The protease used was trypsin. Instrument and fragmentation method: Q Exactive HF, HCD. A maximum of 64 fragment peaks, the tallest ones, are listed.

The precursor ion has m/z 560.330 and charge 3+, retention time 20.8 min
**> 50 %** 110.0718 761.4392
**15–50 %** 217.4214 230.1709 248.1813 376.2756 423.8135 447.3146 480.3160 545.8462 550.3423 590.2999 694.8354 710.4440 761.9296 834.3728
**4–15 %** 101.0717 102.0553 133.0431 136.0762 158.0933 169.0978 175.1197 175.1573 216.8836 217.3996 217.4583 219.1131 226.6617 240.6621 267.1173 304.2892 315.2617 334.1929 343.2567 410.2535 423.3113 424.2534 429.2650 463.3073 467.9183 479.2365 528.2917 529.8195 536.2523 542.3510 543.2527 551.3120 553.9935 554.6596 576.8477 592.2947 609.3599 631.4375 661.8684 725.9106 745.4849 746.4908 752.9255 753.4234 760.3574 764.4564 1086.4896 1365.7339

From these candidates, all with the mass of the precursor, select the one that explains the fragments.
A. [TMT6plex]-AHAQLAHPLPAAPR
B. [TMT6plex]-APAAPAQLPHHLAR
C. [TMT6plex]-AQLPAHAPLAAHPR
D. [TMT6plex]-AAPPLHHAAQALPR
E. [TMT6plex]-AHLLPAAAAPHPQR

(C)
Matches (b and y ions) = 3 for A, 2 for B, 8 for C, 2 for D and 2 for E.

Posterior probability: 0.95
Assignments: 101.0717 Imm-Q, 110.0718 Imm-H, 158.0933 y1-NH3, 175.1197 y1, 230.1709 whole tag, 424.2534 b6^2, 429.2650 b2, 542.3510 b3, 551.3120 y5, 554.6596 prec-NH3^3, 710.4440 b5, 752.9255 b13^2, 753.4234 b13^2 isotope, 761.4392 y7